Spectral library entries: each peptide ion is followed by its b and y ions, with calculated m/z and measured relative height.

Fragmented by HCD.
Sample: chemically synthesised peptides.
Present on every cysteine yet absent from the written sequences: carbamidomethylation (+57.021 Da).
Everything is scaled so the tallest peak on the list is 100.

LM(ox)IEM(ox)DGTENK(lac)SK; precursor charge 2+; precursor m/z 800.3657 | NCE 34
147.113	9 = y_1
234.145	17 = y_2
261.127	100 = b_2
374.211	17 = b_3
434.261	15 = y_3
503.253	6 = b_4
548.304	25 = y_4
677.346	19 = y_5
765.316	2 = b_6
778.394	8 = y_6
835.416	42 = y_7
950.443	34 = y_8
1097.478	27 = y_9
1226.521	31 = y_10
1339.605	29 = y_11

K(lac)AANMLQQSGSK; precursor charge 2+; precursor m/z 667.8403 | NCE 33
147.113	10 = y_1
234.145	6 = y_2
272.160	44 = b_2
291.166	14 = y_3
343.198	48 = b_3
378.198	27 = y_4
457.241	14 = b_4
506.257	33 = y_5
588.281	17 = b_5
634.315	30 = y_6
747.400	48 = y_7
878.440	34 = y_8
992.483	48 = y_9
1063.520	100 = y_10
1134.557	44 = y_11

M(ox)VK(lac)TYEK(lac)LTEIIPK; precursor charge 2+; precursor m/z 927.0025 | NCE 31
147.113	39 = y_1
244.166	100 = y_2
247.111	15 = b_2
357.250	15 = y_3
447.227	73 = b_3
470.334	3 = y_4
548.275	17 = b_4
692.339	54 = b_10^2
700.424	9 = y_6
711.338	4 = b_5
805.423	73 = b_12^2
813.508	20 = y_7
840.381	6 = b_6
1040.497	4 = b_7
1305.730	19 = y_10
1406.778	17 = y_11
1606.894	9 = y_12